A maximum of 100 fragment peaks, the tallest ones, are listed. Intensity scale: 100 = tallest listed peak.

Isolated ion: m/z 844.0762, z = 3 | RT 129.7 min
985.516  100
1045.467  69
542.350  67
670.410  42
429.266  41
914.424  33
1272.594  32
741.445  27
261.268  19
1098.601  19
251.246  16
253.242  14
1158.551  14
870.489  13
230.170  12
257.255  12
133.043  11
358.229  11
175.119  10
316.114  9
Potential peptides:
1. [TMT6plex]-QAIQAEDLC[Carbamidomethyl]NIMNNC[Carbamidomethyl]HTIR	0.99
Formula: C100[13C]4H173N32[15N]O34S3; Share of listed intensity explained: 89%; From protein: EF-hand domain-containing protein (MGAL_10B009292, A0A8B6FWE6); Position in protein: 22-40
Ions assigned: imm. C(cam) 133.043; y1+ 175.119; cleaved tag 230.170; internal-AED 316.114; b1+ 358.229; b2+ 429.266; b3+ 542.350; b4+ 670.410; b5+ 741.445; b6+ 870.489; y7+ 914.424; b7+ 985.516; y8+ 1045.467; b8+ 1098.601; y9+ 1158.551; y10+ 1272.594

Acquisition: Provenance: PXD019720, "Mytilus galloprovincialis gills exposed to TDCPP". Organism of origin: Mytilus galloprovincialis. The digesting enzyme was trypsin. Which instrument? LTQ Orbitrap Elite.